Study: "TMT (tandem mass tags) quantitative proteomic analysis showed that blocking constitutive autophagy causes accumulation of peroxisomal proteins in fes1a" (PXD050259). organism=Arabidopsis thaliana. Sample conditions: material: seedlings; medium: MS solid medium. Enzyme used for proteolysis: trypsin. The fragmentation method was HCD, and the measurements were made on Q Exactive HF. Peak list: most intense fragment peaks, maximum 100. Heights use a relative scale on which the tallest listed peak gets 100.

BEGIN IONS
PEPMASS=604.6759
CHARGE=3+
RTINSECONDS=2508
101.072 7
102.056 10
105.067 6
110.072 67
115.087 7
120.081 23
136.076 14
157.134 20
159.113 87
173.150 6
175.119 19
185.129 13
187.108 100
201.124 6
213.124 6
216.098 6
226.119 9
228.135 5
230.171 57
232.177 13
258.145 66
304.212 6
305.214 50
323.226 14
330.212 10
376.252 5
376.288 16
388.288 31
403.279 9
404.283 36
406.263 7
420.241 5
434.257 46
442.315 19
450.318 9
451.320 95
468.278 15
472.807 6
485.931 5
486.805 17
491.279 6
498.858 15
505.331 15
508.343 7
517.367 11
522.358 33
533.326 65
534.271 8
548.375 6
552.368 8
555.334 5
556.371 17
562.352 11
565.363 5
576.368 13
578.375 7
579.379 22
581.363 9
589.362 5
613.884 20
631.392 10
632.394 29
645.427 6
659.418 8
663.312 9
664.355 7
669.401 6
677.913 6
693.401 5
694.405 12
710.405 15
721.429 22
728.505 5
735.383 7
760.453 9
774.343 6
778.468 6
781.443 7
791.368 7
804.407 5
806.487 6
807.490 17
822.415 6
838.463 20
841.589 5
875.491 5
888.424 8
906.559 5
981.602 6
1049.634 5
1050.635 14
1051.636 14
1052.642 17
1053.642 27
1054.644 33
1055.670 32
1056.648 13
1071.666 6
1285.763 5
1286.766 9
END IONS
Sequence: (tmtpro)-YIEAGVSEHAK(tmtpro)
Certainty: 99%
Mods: a TMTpro tag on the N-terminus and a TMTpro tag on K11
Molecular formula: C69[13C]14H132N16[15N]4O24
Calculated monoisotopic mass: 1811.0074 Da
Matched intensity: 22%
Precursor neutral mass: 1811.006 Da
Fragment assignments:
102.056 → immonium E
110.072 → immonium H
136.076 → immonium Y
305.214 → tag ion
330.212 → y3++
451.320 → y1
468.278 → b1
505.331 → y2-NH3
522.358 → y2
581.363 → b2
659.418 → y3
710.405 → b3
781.443 → b4
838.463 → b5
875.491 → y5